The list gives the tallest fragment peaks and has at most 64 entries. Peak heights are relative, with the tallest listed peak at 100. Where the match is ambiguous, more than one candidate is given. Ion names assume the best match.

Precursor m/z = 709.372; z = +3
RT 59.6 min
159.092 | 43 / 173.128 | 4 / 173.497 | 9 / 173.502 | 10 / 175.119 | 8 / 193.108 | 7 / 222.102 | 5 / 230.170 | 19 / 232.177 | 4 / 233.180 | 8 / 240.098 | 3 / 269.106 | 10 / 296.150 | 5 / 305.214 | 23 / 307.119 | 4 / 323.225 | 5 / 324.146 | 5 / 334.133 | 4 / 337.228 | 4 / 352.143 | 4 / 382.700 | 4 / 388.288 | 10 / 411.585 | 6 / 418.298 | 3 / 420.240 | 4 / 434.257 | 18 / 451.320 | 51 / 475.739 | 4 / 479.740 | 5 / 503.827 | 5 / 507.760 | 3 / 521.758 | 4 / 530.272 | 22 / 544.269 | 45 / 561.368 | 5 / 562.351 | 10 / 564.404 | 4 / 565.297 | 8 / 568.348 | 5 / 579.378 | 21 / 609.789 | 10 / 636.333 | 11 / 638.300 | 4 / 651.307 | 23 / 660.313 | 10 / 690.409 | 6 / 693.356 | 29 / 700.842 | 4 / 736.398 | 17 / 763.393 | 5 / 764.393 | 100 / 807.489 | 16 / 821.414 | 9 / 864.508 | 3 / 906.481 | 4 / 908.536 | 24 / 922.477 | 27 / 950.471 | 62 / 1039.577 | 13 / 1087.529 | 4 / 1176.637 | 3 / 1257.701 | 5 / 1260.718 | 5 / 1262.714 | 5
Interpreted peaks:
- imm W, 159.092
- internal-HM, 269.106
- internal-WH-CO, 296.150
- tag ion, 305.214
- internal-WH, 324.146
- b1, 434.257
- y1, 451.320
- b7++, 544.269
- y2-H2O, 561.368
- y2-NH3, 562.351
- b2, 565.297
- y2, 579.378
- b8++, 609.789
- b3, 636.333
- b9-H2O++, 651.307
- b9++, 660.313
- y3-H2O, 690.409
- b4, 693.356
- b10-H2O++, 700.842
- a5, 736.398
- b5, 764.393
- y4, 807.489
- y5, 908.536
- a6, 922.477
- b6, 950.471
- y6, 1039.577
- b7, 1087.529
- y7, 1176.637
Sequence: [+304.2071]-EMAGAWHMTVEQK[+304.2071] (prob. 99%)
Modifications: a TMTpro tag on the N-terminus and a TMTpro tag on K13 | Explained intensity: 74% | Backbone bonds with an ion: 11 of 12 | Observed mass: 2125.094 Da | Stretches of unproven order: V10-E11

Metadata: The analysed material came from Rattus norvegicus. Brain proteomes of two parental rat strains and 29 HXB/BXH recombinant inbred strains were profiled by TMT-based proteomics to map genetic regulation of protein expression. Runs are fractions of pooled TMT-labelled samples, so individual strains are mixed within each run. Conditions of this sample: material: whole brain. The sample was digested using trypsin. Instrument: Orbitrap Fusion (fragmentation by HCD).